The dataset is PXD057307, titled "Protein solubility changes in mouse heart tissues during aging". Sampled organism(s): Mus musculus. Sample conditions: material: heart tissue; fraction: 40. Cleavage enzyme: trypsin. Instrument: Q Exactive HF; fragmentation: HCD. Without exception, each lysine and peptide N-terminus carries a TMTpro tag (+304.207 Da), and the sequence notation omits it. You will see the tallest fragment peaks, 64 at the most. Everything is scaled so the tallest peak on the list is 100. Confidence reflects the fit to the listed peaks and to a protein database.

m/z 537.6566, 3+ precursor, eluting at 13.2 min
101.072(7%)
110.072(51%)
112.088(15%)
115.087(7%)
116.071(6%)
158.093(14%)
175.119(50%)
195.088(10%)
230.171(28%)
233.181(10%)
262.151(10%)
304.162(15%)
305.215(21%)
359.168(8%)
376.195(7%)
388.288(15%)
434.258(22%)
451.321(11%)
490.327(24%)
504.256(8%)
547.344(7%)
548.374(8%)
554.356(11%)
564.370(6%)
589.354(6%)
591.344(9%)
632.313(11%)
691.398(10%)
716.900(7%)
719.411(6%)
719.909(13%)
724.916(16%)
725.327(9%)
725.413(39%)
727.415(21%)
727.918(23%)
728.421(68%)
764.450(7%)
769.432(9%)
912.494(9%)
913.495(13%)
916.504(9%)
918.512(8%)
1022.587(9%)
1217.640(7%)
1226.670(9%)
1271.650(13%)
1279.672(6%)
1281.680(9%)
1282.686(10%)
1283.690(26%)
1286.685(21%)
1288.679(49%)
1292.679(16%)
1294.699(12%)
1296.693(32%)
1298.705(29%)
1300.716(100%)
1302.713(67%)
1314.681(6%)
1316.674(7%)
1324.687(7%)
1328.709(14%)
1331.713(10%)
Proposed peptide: ELKQQNSR (firm, 99%)
Modifications: only the fixed ones | Chemical formula: C56[13C]14H121N17[15N]4O21 | Bonds covered: 7 of 7 | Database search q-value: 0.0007 | Protein's organism: Mus musculus | Precursor neutral mass: 1609.948 Da | Order not fixed by the main ion series: none
Peak annotations: y_1 (175.119) | b_3++ (490.327) | b_1 (434.258) | intact tag (305.215) | immonium R-NH3 (112.088) | y_1-NH3 (158.093) | y_5 (632.313) | b_4++ (554.356) | y_2 (262.151) | y_3-NH3 (359.168) | y_4 (504.256) | b_2 (547.344) | y_3 (376.195) | immonium Q (101.072) | y_7++ (589.354)